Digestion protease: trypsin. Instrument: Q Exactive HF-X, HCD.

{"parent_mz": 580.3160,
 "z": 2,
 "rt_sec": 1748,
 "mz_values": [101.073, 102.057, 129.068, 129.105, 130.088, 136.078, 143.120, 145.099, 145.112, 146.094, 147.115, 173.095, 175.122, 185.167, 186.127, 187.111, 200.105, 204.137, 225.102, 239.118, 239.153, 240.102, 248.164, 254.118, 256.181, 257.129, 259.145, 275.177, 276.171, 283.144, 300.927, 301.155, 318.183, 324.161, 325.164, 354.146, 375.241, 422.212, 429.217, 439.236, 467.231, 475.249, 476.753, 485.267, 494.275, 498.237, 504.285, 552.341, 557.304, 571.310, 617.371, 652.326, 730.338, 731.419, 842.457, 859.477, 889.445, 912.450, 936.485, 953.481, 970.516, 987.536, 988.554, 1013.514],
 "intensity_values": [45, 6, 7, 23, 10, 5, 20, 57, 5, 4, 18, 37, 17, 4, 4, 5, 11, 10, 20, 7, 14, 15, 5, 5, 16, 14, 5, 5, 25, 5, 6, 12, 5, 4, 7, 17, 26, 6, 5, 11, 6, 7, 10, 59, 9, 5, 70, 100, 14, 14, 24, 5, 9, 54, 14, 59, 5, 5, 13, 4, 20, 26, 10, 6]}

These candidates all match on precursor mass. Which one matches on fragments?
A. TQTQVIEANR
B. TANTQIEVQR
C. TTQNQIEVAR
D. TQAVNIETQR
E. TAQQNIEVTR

E = TAQQNIEVTR. Matched b and y ions stand at 1 for A, 3 for B, 1 for C, 3 for D and 11 for E.

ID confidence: secure, 99%
Annotation: y1 (175.122), y2 (276.171), y3 (375.241), y4 (504.285), y5 (617.371), y6 (731.419), y7 (859.477), y8 (987.536), y8(2+) (494.275), b2 (173.095), b3 (301.155), b4 (429.217), y2-NH3 (259.145), y7-NH3 (842.457), y8-NH3 (970.516), y8-H2O(2+) (485.267), b3-H2O (283.144), a2 (145.099), precursor-H2O(2+) (571.310), int AQ (200.105), int QQ (257.129), imm. Q (101.073), imm. E (102.057)